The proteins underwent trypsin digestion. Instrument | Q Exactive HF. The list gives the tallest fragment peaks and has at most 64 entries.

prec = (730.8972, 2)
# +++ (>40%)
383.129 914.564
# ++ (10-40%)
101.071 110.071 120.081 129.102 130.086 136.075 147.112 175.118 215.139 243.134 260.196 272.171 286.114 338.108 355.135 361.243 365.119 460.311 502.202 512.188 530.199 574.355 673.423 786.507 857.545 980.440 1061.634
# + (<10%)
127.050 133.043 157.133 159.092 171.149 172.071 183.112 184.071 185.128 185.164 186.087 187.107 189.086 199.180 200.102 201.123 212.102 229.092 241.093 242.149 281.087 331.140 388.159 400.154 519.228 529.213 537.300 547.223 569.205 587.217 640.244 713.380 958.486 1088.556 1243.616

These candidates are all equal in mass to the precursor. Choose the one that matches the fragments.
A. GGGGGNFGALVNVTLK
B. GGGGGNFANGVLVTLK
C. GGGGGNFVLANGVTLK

A fits best. In terms of matched b and y ions, the counts are 15 for A, 11 for B and 11 for C.

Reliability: 0.99
Peak annotations: y9 914.564, b6-NH3 383.129, immonium F 120.081, y1-H2O 129.102, y1 147.112, y10 1061.634, y7 786.507, y3 361.243, y6 673.423, y5 574.355, b7-NH3 530.199, y8 857.545, internal TL 215.139, y1-NH3 130.086, b5 286.114, y4 460.311, y2 260.196, b4 229.092, internal GAL 242.149, internal AL 185.128, internal AL-CO 157.133, b3 172.071, internal VT-H2O 183.112, b7-H2O 529.213, internal VT 201.123, b7 547.223, b8-NH3 587.217, b6 400.154, a7 519.228